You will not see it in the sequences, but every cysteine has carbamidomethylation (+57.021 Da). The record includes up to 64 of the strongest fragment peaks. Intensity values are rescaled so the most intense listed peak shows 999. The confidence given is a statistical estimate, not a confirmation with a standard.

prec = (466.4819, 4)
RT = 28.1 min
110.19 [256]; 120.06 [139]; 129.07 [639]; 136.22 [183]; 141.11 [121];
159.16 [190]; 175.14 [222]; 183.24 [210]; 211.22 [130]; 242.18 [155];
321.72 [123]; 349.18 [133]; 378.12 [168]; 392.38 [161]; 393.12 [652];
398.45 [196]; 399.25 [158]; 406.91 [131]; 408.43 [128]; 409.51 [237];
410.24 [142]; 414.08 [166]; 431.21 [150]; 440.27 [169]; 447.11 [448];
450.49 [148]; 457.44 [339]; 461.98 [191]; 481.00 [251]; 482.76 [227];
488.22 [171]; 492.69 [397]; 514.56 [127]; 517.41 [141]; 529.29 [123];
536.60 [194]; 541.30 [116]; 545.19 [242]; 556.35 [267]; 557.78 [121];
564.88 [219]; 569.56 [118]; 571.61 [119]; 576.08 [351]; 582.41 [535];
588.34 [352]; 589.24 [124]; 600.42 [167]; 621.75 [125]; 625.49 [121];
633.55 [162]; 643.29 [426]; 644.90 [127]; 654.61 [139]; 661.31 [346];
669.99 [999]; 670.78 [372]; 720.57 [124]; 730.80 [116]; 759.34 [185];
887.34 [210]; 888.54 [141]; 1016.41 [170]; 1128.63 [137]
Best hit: TGTQHPILKEDSYSMR
How sure: secure
Molecular formula: C79H127N23O27S; Monoisotopic mass: 1861.8992 Da; Explained intensity: 39%; Bond coverage: 10 of 15; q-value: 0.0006; Taxon: Methylorubrum extorquens
Explained peaks:
110.19,Imm-H
136.22,Imm-Y
141.11,b2-H2O
159.16,b2
175.14,y1
242.18,b3-H2O
393.12,y3
447.11,y11^3
461.98,parent-H2O^4
492.69,y12^3
556.35,y4
564.88,y9^2
588.34,y15^3
643.29,y5
654.61,b12^2
669.99,y11^2
887.34,y7
1128.63,y9

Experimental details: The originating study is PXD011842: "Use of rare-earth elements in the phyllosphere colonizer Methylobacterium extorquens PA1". Material from Methylorubrum extorquens PA1 was analysed. The sample: strain: PA1; material: bacterial cells; setting: in planta (Arabidopsis thaliana phyllosphere). The enzyme used for digestion was trypsin. For these measurements the instrument was Orbitrap Fusion and fragmentation was done by HCD. Expect fragment mass errors of up to 0.5 m/z.